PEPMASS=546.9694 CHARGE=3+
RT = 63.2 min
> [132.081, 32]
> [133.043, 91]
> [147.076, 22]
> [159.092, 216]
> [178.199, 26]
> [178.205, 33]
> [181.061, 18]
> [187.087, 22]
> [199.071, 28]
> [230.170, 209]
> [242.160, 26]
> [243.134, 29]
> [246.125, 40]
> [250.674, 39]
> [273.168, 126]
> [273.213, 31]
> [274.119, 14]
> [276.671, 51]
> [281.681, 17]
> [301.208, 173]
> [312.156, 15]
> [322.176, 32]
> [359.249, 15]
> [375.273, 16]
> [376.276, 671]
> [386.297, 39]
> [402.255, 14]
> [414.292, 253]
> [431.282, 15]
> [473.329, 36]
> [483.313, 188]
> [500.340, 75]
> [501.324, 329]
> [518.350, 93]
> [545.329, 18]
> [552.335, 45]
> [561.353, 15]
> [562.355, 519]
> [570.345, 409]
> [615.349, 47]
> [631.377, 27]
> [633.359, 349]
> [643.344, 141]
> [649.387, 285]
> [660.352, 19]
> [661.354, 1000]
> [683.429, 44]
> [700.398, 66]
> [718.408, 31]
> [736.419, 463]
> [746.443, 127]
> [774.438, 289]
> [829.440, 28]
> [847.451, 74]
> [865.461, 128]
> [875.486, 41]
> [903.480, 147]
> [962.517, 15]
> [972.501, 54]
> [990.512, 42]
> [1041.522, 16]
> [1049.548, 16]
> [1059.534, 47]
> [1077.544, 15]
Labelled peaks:
b4	661.354
y1	376.276
y2	562.355
y4	736.419
a4	633.359
b3	501.324
b5	774.438
y3	649.387
b2	414.292
imm(W)	159.092
whole tag	230.170
b3-18	483.313
b1	301.208
b6	903.480
b4-18	643.344
y5	865.461
a5	746.443
y2-17(2+)	273.168
imm(C(cam))	133.043
y5-18	847.451
b7-18	972.501
b8-18	1059.534
b7	990.512
a6	875.486
a2	386.297
a3	473.329
y4-18	718.408
a1	273.213
int LE	243.134
y3-18	631.377
y2-17	545.329
y2(2+)	281.681
a8	1049.548
a7	962.517
y1-17	359.249
b8	1077.544
int C(+57.02)L	274.119
Candidate: (+229.16)-ALSC(+57.02)LESSWK(+229.16), high
Modifications: a TMT 6/10/11-plex tag on the N-terminus, carbamidomethylation on C4 and a TMT 6/10/11-plex tag on K10
Formula: C67[13C]8H121N15[15N]2O21S
Precursor error: +0.7 ppm
Matched intensity: 83%
Cleavages seen: 9 of 9
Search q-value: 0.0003
Stretches of unproven order: none

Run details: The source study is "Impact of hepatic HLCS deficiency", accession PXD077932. Origin (species): Mus musculus. Conditions of this sample: run type: fraction series; material: liver; genotype: Hlcs floxed; time: 24 h fasted; tmt mix: eGFP-injected control and iCre-injected Hlcs liver knockout; fraction: 9. The peptides come from proteins digested with trypsin. Acquired on Orbitrap Fusion Lumos with HCD.